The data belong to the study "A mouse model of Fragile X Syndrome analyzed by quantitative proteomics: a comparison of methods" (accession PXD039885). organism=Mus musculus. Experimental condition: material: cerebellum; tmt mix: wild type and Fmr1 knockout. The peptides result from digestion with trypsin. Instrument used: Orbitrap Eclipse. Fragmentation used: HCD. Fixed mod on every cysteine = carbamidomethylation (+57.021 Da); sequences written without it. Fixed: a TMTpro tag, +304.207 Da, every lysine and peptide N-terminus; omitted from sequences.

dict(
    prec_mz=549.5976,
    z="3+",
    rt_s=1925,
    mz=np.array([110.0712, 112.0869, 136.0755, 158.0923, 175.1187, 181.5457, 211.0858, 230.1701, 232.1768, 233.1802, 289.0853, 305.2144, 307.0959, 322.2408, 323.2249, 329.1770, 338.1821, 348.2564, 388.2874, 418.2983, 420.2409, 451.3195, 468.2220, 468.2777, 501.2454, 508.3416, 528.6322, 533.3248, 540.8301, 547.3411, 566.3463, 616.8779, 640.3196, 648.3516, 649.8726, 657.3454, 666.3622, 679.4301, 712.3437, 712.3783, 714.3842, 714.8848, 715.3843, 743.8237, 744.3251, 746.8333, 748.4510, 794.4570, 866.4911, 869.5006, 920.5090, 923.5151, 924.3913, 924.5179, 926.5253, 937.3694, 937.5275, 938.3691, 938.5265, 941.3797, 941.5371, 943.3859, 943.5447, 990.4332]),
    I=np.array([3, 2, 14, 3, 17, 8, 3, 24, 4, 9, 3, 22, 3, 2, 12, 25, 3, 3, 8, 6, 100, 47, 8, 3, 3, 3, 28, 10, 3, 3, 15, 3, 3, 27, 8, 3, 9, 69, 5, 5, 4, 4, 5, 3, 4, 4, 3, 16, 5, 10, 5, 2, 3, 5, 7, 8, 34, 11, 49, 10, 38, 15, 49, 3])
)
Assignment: YEDYDYRYR (90%)
PTMs: only the fixed ones; Molecular formula: C69[13C]7H104N16[15N]2O23; Share of listed intensity explained: 13%; Bond coverage: 5 of 8; Organism: Mus musculus; Measured neutral mass: 1645.771 Da; Order not shown by the fragments: E2-D3, Y4-D5, Y6-R7
Matched peaks:
m/z 112.0869: imm. R-NH3
m/z 136.0755: imm. Y
m/z 158.0923: y1-NH3
m/z 175.1187: y1
m/z 305.2144: cleaved tag
m/z 329.1770: y4^2
m/z 338.1821: y2
m/z 468.2220: y6^2
m/z 468.2777: b1
m/z 640.3196: y4-NH3
m/z 657.3454: y4
m/z 712.3437: b3
m/z 990.4332: b5